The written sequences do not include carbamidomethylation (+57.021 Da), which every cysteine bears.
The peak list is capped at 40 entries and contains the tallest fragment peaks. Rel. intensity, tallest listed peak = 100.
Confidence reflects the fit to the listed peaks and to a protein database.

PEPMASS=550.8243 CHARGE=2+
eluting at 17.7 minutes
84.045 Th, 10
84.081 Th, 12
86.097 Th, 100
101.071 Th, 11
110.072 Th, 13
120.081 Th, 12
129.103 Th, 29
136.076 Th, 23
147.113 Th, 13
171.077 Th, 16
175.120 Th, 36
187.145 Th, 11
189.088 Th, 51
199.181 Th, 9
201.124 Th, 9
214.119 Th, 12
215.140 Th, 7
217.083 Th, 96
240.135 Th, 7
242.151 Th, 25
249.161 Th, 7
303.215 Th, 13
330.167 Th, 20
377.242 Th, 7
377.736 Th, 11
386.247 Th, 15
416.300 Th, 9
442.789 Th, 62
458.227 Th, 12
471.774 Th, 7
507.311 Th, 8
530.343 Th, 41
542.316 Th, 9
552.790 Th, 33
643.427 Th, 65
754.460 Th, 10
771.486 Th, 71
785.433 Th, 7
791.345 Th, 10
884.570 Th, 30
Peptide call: SEIQLNIKR
Confidence: confident, 99%
Molecular formula: C47H85N15O15
Calculated monoisotopic mass: 1099.6350 Da
Mass error: -0.8 ppm
Share of listed intensity explained: 76%
Matched peaks:
84.045,immonium E-H2O
84.081,immonium K-NH3
86.097,immonium L/I
101.071,immonium Q
175.120,y1
189.088,a2
217.083,b2
242.151,int IQ
303.215,y2
330.167,b3
377.736,y6-NH3 2+
386.247,y6 2+
416.300,y3
442.789,y7 2+
458.227,b4
507.311,y8 2+
530.343,y4
542.316,prec-NH3 2+
643.427,y5
754.460,y6-NH3
771.486,y6
884.570,y7

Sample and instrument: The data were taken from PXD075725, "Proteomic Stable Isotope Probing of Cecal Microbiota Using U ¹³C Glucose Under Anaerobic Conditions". The sample: organism: mouse cecal microbiota; treatment: 100% U-13C glucose labelling; medium: deoxygenated M9 medium with 0.3 g/L sodium thioglycolate; setting: anaerobic incubation. Peptides were generated by digestion with trypsin. These are HCD spectra acquired on Orbitrap Fusion Lumos.